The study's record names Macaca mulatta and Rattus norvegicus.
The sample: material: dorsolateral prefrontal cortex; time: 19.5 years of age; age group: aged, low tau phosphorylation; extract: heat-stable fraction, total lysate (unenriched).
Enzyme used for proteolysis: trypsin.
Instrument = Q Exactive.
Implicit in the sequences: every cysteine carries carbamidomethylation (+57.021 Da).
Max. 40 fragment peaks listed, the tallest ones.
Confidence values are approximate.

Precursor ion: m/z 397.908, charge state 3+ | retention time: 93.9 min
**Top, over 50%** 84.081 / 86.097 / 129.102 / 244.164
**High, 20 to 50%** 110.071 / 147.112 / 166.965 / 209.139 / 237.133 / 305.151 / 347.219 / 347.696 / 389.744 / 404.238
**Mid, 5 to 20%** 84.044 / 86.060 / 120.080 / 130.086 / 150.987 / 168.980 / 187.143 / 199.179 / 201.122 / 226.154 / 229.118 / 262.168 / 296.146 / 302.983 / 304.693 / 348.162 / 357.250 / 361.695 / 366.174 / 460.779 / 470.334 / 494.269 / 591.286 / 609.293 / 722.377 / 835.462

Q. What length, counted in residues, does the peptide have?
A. 10 residues long.

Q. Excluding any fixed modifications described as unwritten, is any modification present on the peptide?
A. No modifications to list.

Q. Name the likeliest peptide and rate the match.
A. HVEKDILIPK
Probability correct: 0.99

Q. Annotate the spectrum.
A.
y1: 147.112
y2: 244.164
y3: 357.250
y4: 470.334
b2: 237.133
b3: 366.174
b4: 494.269
b5: 609.293
b5(2+): 305.151
b6: 722.377
b6(2+): 361.695
b7: 835.462
y1-18: 129.102
y1-17: 130.086
y2-18: 226.154
b3-18: 348.162
b5-18: 591.286
b5-18(2+): 296.146
a2: 209.139
internal-VE-28: 201.122
internal-VE: 229.118
immonium E-18: 84.044
immonium K-17: 84.081
immonium L/I: 86.097
immonium H: 110.071

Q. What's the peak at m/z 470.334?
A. m/z 470.334 corresponds to y4, i.e. the last 4 residues (LIPK), charge 1+.

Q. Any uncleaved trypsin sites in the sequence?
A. Yes; the enzyme missed 1, after K4.